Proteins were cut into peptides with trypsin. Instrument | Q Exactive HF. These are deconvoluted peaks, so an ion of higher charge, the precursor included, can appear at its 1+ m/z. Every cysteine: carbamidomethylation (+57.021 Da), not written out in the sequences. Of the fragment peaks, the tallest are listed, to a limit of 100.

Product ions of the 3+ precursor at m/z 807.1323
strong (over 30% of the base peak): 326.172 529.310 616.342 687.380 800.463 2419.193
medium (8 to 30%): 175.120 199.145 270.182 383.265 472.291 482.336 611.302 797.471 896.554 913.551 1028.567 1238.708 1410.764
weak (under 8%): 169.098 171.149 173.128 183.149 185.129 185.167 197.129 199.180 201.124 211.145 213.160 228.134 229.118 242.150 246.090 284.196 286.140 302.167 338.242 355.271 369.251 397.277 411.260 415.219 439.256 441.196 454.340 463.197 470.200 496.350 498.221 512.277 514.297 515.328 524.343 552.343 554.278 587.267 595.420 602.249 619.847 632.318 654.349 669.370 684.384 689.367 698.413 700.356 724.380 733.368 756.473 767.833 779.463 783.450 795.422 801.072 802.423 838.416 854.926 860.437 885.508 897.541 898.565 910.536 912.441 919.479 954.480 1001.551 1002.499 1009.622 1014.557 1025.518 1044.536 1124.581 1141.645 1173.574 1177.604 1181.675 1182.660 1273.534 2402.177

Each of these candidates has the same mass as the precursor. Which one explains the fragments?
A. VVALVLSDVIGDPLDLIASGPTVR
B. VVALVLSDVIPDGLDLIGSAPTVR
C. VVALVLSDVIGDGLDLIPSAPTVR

The answer is VVALVLSDVIGDPLDLIASGPTVR, option A. b and y ions that find a matching peak: 21 for A, 16 for B and 14 for C.

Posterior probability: 99%
Annotated peaks: a2 at 171.15, internal LS-CO at 173.13, y1 at 175.12, internal PL-CO at 183.15, internal AL at 185.13, internal LV-CO at 185.17, b2 at 199.15, internal LS at 201.12, internal PL at 211.15, internal LV at 213.16, y4-NH3++ at 228.13, internal LD at 229.12, b3 at 270.18, internal VAL at 284.20, internal IGD at 286.14, internal DPL at 326.17, a4 at 355.27, b4 at 383.27, internal VLSD at 415.22, internal PLDL at 439.26, internal DPLD at 441.20, a5 at 454.34, y4 at 472.29, b5 at 482.34, y5-NH3 at 512.28, y5 at 529.31, internal PLDLI at 552.34, b6 at 595.42, y6 at 616.34, y12++ at 619.85, y7-H2O at 669.37, y7 at 687.38, b8-H2O at 779.46, y8-NH3 at 783.45, b8 at 797.47, y8 at 800.46, b9 at 896.55, y9 at 913.55, b10 at 1009.62, y10 at 1028.57, y11 at 1141.65, b12 at 1181.68, y12 at 1238.71, y14 at 1410.76